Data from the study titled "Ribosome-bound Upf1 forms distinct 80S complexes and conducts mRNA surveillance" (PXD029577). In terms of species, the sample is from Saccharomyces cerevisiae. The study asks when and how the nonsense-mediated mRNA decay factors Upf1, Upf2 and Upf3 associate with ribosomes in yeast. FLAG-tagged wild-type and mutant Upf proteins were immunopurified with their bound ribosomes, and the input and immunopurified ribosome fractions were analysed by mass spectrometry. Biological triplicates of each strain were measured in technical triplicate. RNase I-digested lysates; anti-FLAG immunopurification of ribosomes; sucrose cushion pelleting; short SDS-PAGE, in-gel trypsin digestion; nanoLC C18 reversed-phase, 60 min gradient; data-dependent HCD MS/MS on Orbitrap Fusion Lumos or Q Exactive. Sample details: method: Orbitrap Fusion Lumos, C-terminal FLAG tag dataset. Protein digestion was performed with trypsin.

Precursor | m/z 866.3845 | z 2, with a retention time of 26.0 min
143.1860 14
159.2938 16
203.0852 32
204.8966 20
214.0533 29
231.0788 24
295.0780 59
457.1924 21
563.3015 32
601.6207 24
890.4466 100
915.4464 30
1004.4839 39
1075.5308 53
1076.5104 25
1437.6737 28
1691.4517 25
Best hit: M[Oxidation]M[Oxidation]SFQANPTEESISK
Posterior probability: 0.90
PTMs: oxidation on M1 and oxidation on M2; Formula: C71H114N18O28S2; Theoretical neutral mass: 1730.7491 Da; Mass error: +3.1 ppm; Cleavages seen: 5 of 14; From protein: DNA-directed RNA polymerases I, II, and III subunit RPABC1 (RPB5, P20434); Precursor neutral mass: 1730.754 Da
Assignments: 231.0788 [b2-CH4SO], 295.0780 [b2], 457.1924 [int. PTEE], 563.3015 [y5], 890.4466 [y8], 1004.4839 [y9], 1075.5308 [y10], 1437.6737 [y13]